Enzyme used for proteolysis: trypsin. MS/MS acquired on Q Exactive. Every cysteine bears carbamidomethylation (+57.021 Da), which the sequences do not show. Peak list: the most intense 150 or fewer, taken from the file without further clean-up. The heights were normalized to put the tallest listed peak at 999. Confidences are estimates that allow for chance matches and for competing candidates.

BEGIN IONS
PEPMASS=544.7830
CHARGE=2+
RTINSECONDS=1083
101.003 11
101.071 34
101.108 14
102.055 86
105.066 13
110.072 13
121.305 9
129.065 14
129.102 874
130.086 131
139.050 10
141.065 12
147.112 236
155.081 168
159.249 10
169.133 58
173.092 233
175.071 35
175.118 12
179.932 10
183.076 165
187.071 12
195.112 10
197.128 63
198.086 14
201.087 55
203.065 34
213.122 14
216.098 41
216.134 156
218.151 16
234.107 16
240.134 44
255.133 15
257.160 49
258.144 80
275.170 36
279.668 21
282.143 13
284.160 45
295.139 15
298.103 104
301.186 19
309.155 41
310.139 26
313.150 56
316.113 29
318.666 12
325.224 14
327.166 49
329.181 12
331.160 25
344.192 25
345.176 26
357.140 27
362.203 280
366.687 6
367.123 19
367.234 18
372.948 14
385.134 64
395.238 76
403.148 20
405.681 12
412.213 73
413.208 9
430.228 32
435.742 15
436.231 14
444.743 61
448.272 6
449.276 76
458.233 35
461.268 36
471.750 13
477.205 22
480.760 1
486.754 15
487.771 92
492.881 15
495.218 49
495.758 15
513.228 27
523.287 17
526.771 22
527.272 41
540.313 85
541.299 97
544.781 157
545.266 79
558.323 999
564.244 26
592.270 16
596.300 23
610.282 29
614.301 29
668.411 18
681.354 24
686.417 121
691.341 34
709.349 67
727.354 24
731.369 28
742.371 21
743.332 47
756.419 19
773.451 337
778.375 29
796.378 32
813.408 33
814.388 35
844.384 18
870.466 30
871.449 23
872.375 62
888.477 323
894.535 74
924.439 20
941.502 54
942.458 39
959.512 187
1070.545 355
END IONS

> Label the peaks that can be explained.
101.071 = immonium Q | 101.108 = immonium K | 102.055 = a1 | 129.102 = y1-H2O | 130.086 = y1-NH3 | 147.112 = y1 | 169.133 = int PV-CO | 173.092 = a2 | 175.071 = int DS-CO | 183.076 = b2-H2O | 187.071 = int AD | 197.128 = int PV | 198.086 = int SQ-H2O | 201.087 = b2 | 203.065 = int DS | 216.098 = int SQ | 216.134 = int SK | 257.160 = y2-H2O | 258.144 = y2-NH3 | 275.170 = y2 | 279.668 = y5++ | 284.160 = int PVS | 298.103 = b3-H2O | 313.150 = int DSK-H2O | 316.113 = b3 | 325.224 = int KPV | 331.160 = int DSK | 344.192 = y3-H2O | 345.176 = y3-NH3 | 362.203 = y3 | 385.134 = b4-H2O | 403.148 = b4 | 435.742 = y8-H2O++ | 436.231 = y8-NH3++ | 444.743 = y8++ | 461.268 = y4 | 471.750 = y9-NH3++ | 513.228 = b5-H2O | 540.313 = y5-H2O | 541.299 = y5-NH3 | 544.781 = parent++ | 558.323 = y5 | 610.282 = b6-H2O | 668.411 = y6-H2O | 686.417 = y6 | 709.349 = b7-H2O | 727.354 = b7 | 756.419 = y7-NH3 | 773.451 = y7 | 796.378 = b8-H2O | 814.388 = b8 | 870.466 = y8-H2O | 871.449 = y8-NH3 | 888.477 = y8 | 924.439 = b9-H2O | 941.502 = y9-H2O | 942.458 = b9 | 959.512 = y9

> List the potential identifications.
1. EADSKPVSQK (high)